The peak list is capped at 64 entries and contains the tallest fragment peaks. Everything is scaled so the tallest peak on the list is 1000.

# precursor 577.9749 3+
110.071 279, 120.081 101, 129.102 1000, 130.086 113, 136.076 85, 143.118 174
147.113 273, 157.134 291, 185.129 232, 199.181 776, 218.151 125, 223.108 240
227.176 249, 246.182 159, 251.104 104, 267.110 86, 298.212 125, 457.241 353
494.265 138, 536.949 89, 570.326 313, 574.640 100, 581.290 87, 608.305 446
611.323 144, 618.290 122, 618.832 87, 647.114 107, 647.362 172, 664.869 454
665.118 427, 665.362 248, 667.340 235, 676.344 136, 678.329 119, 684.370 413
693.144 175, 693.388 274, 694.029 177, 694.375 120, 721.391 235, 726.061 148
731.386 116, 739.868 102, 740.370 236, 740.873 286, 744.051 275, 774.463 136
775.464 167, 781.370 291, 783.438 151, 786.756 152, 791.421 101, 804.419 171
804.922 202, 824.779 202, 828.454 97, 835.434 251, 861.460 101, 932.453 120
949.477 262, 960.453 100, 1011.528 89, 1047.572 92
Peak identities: 120.08 -> imm(F), 129.10 -> y1-H2O, 130.09 -> y1-NH3, 147.11 -> y1, 218.15 -> y2, 457.24 -> b4, 494.27 -> y4, 570.33 -> b5, 608.31 -> y5, 611.32 -> b11-NH3++, 667.34 -> b6-NH3, 684.37 -> b6, 721.39 -> y6, 783.44 -> b7, 835.43 -> y7, 932.45 -> y8-NH3, 949.48 -> y8, 1011.53 -> b9
Sequence: KNDVINVNNINFEAK (99%)
Mods: none; Elemental formula: C75H122N22O25; Calculated monoisotopic mass: 1730.8951 Da; Explained intensity: 35%; Backbone bonds with an ion: 10 of 14; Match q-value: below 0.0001

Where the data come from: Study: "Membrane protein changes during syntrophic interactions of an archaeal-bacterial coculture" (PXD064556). Species listed for the study: Nitratidesulfovibrio vulgaris str. Hildenborough and Methanococcus maripaludis S2. Recorded for this sample: treatment: monoculture; material: whole cells; medium: CCMA medium, anaerobic, 37 °C; time: stationary phase. Digest: trypsin. Which instrument and fragmentation? Orbitrap Exploris 480 and HCD.